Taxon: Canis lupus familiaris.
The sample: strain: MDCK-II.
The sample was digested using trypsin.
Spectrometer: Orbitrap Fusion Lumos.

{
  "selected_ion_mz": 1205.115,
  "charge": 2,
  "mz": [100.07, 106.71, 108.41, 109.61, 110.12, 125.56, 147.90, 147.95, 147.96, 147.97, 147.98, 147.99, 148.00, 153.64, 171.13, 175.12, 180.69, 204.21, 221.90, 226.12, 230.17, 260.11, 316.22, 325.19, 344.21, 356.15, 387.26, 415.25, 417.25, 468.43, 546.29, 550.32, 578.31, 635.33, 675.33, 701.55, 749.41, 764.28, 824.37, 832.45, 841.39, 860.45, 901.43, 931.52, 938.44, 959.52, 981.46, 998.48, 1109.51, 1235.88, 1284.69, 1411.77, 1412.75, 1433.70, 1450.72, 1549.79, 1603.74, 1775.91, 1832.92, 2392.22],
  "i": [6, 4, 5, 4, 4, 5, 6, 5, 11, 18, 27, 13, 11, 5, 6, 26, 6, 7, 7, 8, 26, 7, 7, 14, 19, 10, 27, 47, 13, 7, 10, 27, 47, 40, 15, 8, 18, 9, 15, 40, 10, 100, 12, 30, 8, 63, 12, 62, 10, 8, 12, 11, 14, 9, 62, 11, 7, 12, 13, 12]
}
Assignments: 175.12 is y1, 417.25 is y3, 546.29 is y4, 675.33 is y5, 901.43 is y7, 998.48 is y8, 1450.72 is y12, 1549.79 is y13, 344.21 is b2, 415.25 is b3, 578.31 is b4, 635.33 is b5, 860.45 is b7, 959.52 is b8, 1411.77 is b12, 981.46 is y8-NH3, 1109.51 is y9-NH3, 1433.70 is y12-NH3, 316.22 is a2, 387.26 is a3, 550.32 is a4, 832.45 is a7, 931.52 is a8, 226.12 is int PQ, 325.19 is int PQV, 356.15 is int PEE, 230.17 is tag ion
Best match: [TMT6plex]-GGAYGPQVPLNQPPEEELER
Confidence in the match: firm
Alternatives: n/a
Mods: a TMT 6/10/11-plex tag on the N-terminus
Theoretical neutral mass: 2408.2175 Da
Explained intensity: 71%
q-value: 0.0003
From protein: Thyroid hormone receptor interactor 6 (TRIP6, A0A8C0YVX9)
Position in protein: 241-260
Organism: Canis lupus
Observed mass: 2408.215 Da